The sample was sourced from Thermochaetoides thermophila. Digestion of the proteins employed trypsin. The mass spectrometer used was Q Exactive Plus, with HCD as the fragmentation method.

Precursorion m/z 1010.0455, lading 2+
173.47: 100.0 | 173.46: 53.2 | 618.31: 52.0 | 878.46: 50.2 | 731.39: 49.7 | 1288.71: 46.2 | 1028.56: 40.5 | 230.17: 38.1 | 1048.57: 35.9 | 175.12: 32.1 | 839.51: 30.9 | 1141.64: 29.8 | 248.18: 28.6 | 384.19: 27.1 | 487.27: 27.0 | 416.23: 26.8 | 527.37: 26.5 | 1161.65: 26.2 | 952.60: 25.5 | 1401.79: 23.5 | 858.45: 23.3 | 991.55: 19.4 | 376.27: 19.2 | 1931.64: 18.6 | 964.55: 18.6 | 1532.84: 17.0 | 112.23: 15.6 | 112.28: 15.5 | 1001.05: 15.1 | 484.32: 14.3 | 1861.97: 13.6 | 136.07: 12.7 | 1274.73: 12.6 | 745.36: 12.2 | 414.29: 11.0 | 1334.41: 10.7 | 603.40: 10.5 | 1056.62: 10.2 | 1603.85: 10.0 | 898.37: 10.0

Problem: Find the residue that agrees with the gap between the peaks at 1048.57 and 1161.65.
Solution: The gap equals 113.08 and corresponds to leucine or isoleucine (L/I), which has a residue mass of 113.08.

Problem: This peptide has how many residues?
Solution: It contains 16 residues.

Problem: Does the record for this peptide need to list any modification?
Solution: Yes. To report: a TMT 6/10/11-plex tag on the N-terminus and carbamidomethylation on C12.

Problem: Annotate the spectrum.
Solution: 175.12 -> y1 +R; 745.36 -> y6; 858.45 -> y7 +L; 1028.56 -> y9 +GI; 1141.64 -> y10 +L; 1288.71 -> y11 +F; 1401.79 -> y12 +L; 1532.84 -> y13 +M; 1603.85 -> y14 +A; 416.23 -> b2 +(+229.16)-GE; 487.27 -> b3 +A; 618.31 -> b4 +M; 731.39 -> b5 +L; 878.46 -> b6 +F; 991.55 -> b7 +L; 1048.57 -> b8 +G; 1161.65 -> b9 +I; 1274.73 -> b10 +L; 384.19 -> y3-NH3; 1001.05 -> p-H2O++; 230.17 -> whole tag

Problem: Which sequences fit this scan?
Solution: (+229.16)-GEAMLFLGILAC(+57.02)LPER (confident, 99%)

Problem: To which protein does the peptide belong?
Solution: N-acetyltransferase-like protein (CTHT_0055410, G0SC02, Chaetomium thermophilum), residues 143 to 158.

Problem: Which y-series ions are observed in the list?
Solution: y1, y6, y7, y9, y10, y11, y12, y13 and y14.

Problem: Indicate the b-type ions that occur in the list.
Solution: b2, b3, b4, b5, b6, b7, b8, b9 and b10.

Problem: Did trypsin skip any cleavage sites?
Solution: It has none.